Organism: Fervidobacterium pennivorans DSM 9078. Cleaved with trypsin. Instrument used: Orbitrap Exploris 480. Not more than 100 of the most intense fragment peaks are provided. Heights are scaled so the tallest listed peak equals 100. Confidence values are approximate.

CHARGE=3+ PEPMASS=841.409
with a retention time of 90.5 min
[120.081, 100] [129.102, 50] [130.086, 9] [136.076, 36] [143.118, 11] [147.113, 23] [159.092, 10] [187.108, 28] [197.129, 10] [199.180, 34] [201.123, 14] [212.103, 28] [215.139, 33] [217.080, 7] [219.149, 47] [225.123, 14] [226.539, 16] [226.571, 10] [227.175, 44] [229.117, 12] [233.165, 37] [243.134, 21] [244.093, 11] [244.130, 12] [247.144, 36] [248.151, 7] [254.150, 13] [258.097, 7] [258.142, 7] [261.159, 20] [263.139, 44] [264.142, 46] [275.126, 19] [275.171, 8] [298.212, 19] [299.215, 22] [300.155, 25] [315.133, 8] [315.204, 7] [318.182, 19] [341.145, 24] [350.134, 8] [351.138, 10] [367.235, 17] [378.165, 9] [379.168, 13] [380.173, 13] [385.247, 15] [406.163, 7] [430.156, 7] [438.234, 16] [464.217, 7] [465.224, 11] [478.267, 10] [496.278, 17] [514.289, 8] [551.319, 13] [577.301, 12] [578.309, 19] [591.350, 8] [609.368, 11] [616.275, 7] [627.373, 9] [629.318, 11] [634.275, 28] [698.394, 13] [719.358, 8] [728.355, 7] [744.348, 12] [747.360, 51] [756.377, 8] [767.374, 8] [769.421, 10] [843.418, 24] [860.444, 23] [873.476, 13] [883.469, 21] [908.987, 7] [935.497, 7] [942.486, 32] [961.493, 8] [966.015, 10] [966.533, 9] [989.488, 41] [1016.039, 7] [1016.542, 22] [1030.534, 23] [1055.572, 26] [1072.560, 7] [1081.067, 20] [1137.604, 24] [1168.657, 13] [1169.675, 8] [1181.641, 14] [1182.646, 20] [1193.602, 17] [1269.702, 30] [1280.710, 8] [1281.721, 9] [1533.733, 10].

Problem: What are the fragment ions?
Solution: 147.113 y1 | 275.171 y2 | 438.234 y3 | 551.319 y4 | 698.394 y5 | 769.421 y6 | 883.469 y7 | 1030.534 y8 | 1193.602 y9 | 1533.733 y12 | 767.374 y12++ | 275.126 b2 | 406.163 b3 | 634.275 b5 | 747.360 b6 | 860.444 b7 | 989.488 b8 | 129.102 y1-H2O | 130.086 y1-NH3 | 258.142 y2-NH3 | 378.165 a3 | 961.493 a8 | 341.145 int(EPN) | 120.081 F immonium | 136.076 Y immonium

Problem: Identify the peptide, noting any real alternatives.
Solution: HHMIDIIEPNEYFNAFLYQK
Assignment confidence: 0.99
Lower-ranked matches: -

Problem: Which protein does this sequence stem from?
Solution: tRNA dimethylallyltransferase (miaA, H9UBJ9), residues 58 to 77.

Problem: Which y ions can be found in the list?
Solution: y1, y2, y3, y4, y5, y6, y7, y8, y9 and y12.